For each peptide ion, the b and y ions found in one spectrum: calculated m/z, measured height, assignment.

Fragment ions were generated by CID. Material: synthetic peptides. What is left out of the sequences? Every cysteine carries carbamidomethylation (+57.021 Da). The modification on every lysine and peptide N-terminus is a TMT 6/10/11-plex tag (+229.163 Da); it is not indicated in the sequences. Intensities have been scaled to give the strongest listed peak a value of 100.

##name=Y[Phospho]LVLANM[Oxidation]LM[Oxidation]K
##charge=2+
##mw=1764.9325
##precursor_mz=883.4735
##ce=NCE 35
     Ion m/z    Abundance        label
      376.28         32.0          y1+
      473.20         24.0          b1+
      523.31         11.0          y2+
      586.28         34.0          b2+
      636.40         13.0          y3+
      685.35         83.0          b3+
      783.43         12.0          y4+
      798.44        100.0          b4+
      869.47         55.0          b5+
      897.47         28.0          y5+
      968.51         51.0          y6+
      983.52         32.0          b6+
     1081.59         45.0          y7+
     1130.55          9.0          b7+
     1180.66         20.0          y8+
     1243.64         16.0          b8+
     1293.75         11.0          y9+
     1390.67         18.0          b9+

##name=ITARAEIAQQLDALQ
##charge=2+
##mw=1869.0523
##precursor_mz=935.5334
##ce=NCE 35
     Ion m/z    Abundance        label
      343.25          1.0          b1+
      592.35          2.0         b9++
      656.38          7.0        b10++
      671.44          1.0          b4+
      712.92          7.0        b11++
      713.89          3.0        y13++
      742.48          1.0          b5+
      770.44        100.0        b12++
      805.96         62.0        b13++
      862.50         55.0        b14++
      871.52          9.0          b6+
      984.60          6.0          b7+
     1055.64          5.0          b8+
     1183.70          6.0          b9+
     1311.76          3.0         b10+
     1424.84          2.0         b11+
     1527.81          2.0         y14+
     1539.87          2.0         b12+
     1610.91          2.0         b13+

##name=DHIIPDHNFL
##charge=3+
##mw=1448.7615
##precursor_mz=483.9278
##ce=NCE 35
     Ion m/z    Abundance        label
      241.63          3.0         b2++
      279.17          3.0          y2+
      298.17         44.0         b3++
      345.20         14.0          b1+
      354.72         96.0         b4++
      371.68         17.0         y6++
      393.21          1.0          y3+
      403.24          1.0         b5++
      428.22         10.0         y7++
      460.76          2.0         b6++
      529.29          7.0         b7++
      530.27          3.0          y4+
      586.31         11.0         b8++
      595.34         47.0          b3+
      645.30          1.0          y5+
      659.84          8.0         b9++
      708.42         12.0          b4+
      742.35        100.0          y6+
      855.44          9.0          y7+

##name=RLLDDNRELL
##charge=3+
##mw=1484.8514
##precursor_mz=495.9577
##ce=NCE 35
     Ion m/z    Abundance        label
      193.64          3.8         b1++
      250.18          1.2         b2++
      306.72          3.8         b3++
      364.24         60.0         b4++
      374.23          1.2          y3+
      386.27          8.8          b1+
      421.75        100.0         b5++
      437.72          2.5         y7++
      478.77          5.0         b6++
      530.33          1.2          y4+
      556.82          1.2         b7++
      612.44         42.5          b3+
      621.34          8.8         b8++
      644.37         36.3          y5+
      677.89          2.5         b9++
      759.40         18.8          y6+
      874.43          2.5          y7+

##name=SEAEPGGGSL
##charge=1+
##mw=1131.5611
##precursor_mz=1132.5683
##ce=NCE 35
     Ion m/z    Abundance        label
      446.24         18.0          b2+
      487.25         10.0          y6+
      517.28         18.0          b3+
      646.32        100.0          b4+
      743.38          4.0          b5+
      800.40          6.0          b6+
      857.42         11.0          b7+
      914.44         12.0          b8+
     1001.47         13.0          b9+

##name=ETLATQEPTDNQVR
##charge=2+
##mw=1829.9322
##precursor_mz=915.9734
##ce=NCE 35
     Ion m/z    Abundance        label
      359.21         17.0          b1+
      402.25          2.0          y3+
      460.26         24.0          b2+
      516.29         96.0          y4+
      573.34         32.0          b3+
      631.32          5.0          y5+
      644.38         44.0          b4+
      732.36          2.0          y6+
      745.43         23.0          b5+
      829.42        100.0          y7+
      873.49         29.0          b6+
      958.46         27.0          y8+
     1002.53         89.0          b7+
     1086.52         15.0          y9+
     1099.58          2.0          b8+
     1187.57         41.0         y10+
     1200.63          3.0          b9+
     1258.60         39.0         y11+
     1315.66         71.0         b10+
     1371.69         15.0         y12+
     1429.70          4.0         b11+
     1472.73         24.0         y13+
     1557.76          4.0         b12+
     1656.83         11.0         b13+

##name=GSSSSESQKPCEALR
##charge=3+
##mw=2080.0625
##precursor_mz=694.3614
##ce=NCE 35
     Ion m/z    Abundance        label
      287.19          1.6          b1+
      359.24         17.2          y3+
      374.22          3.1          b2+
      461.26          3.1          b3+
      488.28          3.1          y4+
      548.29          4.7          b4+
      635.32          6.2          b5+
      648.31          3.1          y5+
      668.86        100.0         b9++
      717.39          1.6        b10++
      723.88          3.1        y10++
      745.37         39.1          y6+
      764.36         26.6          b6+
      767.40          1.6        y11++
      797.40          4.7        b11++
      810.91          6.2        y12++
      851.39          4.7          b7+
      854.43          4.7        y13++
      861.92         32.8        b12++
      897.44         23.4        b13++
      897.95         32.8        y14++
      953.98         37.5        b14++
      979.45          6.2          b8+
     1102.62          3.1          y7+

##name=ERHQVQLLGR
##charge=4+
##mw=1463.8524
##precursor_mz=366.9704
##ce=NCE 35
     Ion m/z    Abundance        label
      173.12          4.0         y3++
      229.66          2.0         y4++
      232.14         39.0          y2+
      260.82          3.0        b4+++
      293.69         14.0         y5++
      336.52        100.0        b6+++
      345.22         40.0          y3+
      359.21         13.0          b1+
      374.22          9.0        b7+++
      390.72         13.0         b4++
      411.91          4.0        b8+++
      440.25         20.0         b5++
      458.31         24.0          y4+
      504.28         45.0         b6++
      553.83          2.0         y9++
      560.82         61.0         b7++
      586.37          4.0          y5+

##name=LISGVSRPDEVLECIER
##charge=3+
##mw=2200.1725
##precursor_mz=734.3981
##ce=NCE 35
     Ion m/z    Abundance        label
      343.25         25.9          b1+
      456.34         22.2          b2+
      543.37         11.1          b3+
      600.39         22.2          b4+
      691.90         18.5        b11++
      699.46         33.3          b5+
      706.32         18.5          y5+
      786.49         14.8          b6+
      812.96         51.9        b13++
      819.40         22.2          y6+
      829.91         14.8        y14++
      873.43         18.5        y15++
      892.97         25.9        b14++
      918.47         29.6          y7+
      929.97         29.6        y16++
      942.59          7.4          b7+
      949.52         18.5        b15++
     1014.04        100.0        b16++
     1047.51        100.0          y8+
     1162.54          3.7          y9+
     1259.59         37.0         y10+

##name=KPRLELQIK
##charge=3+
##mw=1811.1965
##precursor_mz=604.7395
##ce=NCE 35
     Ion m/z    Abundance        label
      294.22         11.1         b1++
      376.28         70.4          y1+
      420.79         40.7         b3++
      430.28          3.7         y5++
      477.34         14.8         b4++
      486.82          7.4         y6++
      489.36         44.4          y2+
      541.86        100.0         b5++
      587.43         48.1          b1+
      613.40         66.7         y8++
      617.42         22.2          y3+
      662.43         70.4         b7++
      684.48          3.7          b2+
      718.97         51.9         b8++
      730.50         59.3          y4+
      859.55          7.4          y5+
      972.63         18.5          y6+
     1323.85          7.4          b7+

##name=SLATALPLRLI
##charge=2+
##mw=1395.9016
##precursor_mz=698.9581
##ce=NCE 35
     Ion m/z    Abundance        label
      317.20         19.0          b1+
      401.29          3.0          y3+
      430.29         25.0          b2+
      501.32         22.0          b3+
      514.37          2.0          y4+
      576.87        100.0         b9++
      602.37         18.0          b4+
      611.42         45.0          y5+
      633.41         40.0        b10++
      673.41         46.0          b5+
      724.51         15.0          y6+
      786.49         83.0          b6+
      795.55         21.0          y7+
      883.55          2.0          b7+
      896.59         31.0          y8+
      967.63         34.0          y9+
      996.63          6.0          b8+
     1080.71         18.0         y10+

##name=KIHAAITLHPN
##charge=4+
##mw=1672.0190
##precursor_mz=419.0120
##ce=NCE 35
     Ion m/z    Abundance        label
      133.06          1.3          y1+
      230.11         52.6          y2+
      279.86         39.5        b3+++
      291.16          5.3         y5++
      294.22         15.8         b1++
      303.54         80.3        b4+++
      327.22        100.0        b5+++
      347.70         13.2         y6++
      350.76         22.4         b2++
      362.87         17.1       y10+++
      364.91         25.0        b6+++
      367.17          3.9          y3+
      383.22          5.3         y7++
      398.60         17.1        b7+++
      436.29          3.9        b8+++
      454.81         25.0         b4++
      480.26         14.5          y4+
      481.98         85.5        b9+++
      487.26          1.3         y9++
      490.33         61.9         b5++
      514.33          7.9       b10+++
      546.87         17.1         b6++
      581.30         46.0          y5+
      587.43          3.9          b1+
      597.39         22.4         b7++
      653.93         56.6         b8++
      694.39         30.3          y6+
      700.51          2.6          b2+
      765.43          7.9          y7+